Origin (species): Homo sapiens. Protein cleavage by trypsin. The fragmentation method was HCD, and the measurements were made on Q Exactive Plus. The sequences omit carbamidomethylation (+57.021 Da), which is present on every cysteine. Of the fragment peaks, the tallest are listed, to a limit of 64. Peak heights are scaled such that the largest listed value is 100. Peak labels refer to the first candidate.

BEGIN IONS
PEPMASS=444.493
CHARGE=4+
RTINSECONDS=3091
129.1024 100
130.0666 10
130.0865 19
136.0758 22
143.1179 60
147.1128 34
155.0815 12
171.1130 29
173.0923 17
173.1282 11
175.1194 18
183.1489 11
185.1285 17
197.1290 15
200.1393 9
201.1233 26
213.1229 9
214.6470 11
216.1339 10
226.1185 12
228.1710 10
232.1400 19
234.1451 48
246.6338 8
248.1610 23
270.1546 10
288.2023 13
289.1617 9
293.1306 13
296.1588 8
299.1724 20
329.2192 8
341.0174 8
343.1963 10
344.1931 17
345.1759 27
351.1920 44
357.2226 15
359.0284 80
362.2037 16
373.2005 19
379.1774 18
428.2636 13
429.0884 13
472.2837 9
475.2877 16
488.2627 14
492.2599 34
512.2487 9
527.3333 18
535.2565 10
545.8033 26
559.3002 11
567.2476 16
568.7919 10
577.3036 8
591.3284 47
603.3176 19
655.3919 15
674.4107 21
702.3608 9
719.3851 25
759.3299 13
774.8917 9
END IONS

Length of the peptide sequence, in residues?
15 amino acid residues.

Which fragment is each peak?
147.1128 -> y1 +K; 234.1451 -> y2 +S; 362.2037 -> y3 +Q; 475.2877 -> y4 +L; 545.8033 -> y9++; 603.3176 -> y10++ +D; 559.3002 -> y14+++; 228.1710 -> b2 +VK; 343.1963 -> b3 +D; 577.3036 -> b10++; 129.1024 -> y1-H2O; 130.0865 -> y1-NH3; 216.1339 -> y2-H2O; 344.1931 -> y3-H2O; 345.1759 -> y3-NH3; 173.0923 -> y3-NH3++; 568.7919 -> b10-NH3++

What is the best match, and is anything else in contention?
1) VKDINDNRPTFLQSK: 0.99